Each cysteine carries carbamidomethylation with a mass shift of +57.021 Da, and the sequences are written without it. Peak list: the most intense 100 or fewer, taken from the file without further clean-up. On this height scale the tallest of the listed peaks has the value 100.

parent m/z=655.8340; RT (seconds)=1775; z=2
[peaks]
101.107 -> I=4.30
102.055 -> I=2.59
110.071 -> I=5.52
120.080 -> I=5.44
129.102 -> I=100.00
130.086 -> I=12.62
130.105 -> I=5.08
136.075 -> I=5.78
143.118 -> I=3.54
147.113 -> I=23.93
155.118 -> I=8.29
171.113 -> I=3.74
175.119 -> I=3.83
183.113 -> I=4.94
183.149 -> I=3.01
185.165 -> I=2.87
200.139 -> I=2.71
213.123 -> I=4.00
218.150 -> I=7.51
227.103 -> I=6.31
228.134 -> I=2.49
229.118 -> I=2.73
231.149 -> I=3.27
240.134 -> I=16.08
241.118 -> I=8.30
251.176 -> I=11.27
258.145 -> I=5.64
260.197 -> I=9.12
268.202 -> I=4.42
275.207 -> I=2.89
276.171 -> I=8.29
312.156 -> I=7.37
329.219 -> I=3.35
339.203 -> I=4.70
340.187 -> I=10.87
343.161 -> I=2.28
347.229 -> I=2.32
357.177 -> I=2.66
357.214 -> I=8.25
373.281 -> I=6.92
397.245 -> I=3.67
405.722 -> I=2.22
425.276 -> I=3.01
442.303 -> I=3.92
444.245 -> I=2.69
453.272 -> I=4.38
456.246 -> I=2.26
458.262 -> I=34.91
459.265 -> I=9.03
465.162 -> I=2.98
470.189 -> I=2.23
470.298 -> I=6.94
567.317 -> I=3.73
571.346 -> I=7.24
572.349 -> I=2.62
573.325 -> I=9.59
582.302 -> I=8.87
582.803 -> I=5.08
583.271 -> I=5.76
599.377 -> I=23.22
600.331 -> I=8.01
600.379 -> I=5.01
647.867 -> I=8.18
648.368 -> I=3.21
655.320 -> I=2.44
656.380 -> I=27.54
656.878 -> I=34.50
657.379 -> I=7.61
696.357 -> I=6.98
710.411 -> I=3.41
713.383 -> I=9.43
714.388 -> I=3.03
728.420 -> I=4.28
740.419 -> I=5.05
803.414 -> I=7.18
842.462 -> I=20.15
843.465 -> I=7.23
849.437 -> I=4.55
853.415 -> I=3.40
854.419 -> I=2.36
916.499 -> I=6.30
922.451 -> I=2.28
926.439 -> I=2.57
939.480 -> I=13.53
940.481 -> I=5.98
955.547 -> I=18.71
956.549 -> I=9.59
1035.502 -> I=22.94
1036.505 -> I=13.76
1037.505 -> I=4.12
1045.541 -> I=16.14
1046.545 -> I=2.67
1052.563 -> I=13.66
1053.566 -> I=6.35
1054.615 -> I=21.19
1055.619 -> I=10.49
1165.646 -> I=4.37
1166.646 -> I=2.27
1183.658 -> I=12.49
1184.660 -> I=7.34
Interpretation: FKGEYDIPE(me)AK
Conf.: fairly high
Bond coverage: 7 of 10
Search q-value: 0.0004
Stretches of unproven order: G3-E4, Y5-D6, P8-E9
Fragment matches: 101.107 (Imm-K), 102.055 (Imm-E), 120.080 (Imm-F), 129.102 (y1-H2O), 130.086 (y1-NH3), 130.105 (y1-H2O iso1), 136.075 (Imm-Y), 147.113 (y1), 200.139 (y2-H2O), 218.150 (y2), 276.171 (b2), 312.156 (PE(me)A internal), 458.262 (y4), 459.265 (y4 iso1), 465.162 (GEYD internal), 571.346 (y5), 572.349 (y5 iso1), 582.302 (y10++), 582.803 (y10++ iso1), 849.437 (y7), 853.415 (b7), 854.419 (b7 iso1), 1035.502 (y9), 1036.505 (y9 iso1), 1037.505 (y9 iso2)

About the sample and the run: Organism(s): Prevotella intermedia ATCC 25611 = DSM 20706. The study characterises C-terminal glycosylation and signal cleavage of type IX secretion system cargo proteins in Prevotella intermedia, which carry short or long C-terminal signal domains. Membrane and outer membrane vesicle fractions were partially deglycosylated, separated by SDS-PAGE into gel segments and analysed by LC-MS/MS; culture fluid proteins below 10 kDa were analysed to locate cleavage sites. Conditions of this sample: strain: ATCC 25611; medium: brain-heart infusion and tryptic soy broth with hemin, vitamin K and cysteine; time: 24 h growth. Protease used: trypsin. The experiment used Orbitrap Fusion Lumos as its mass spectrometer.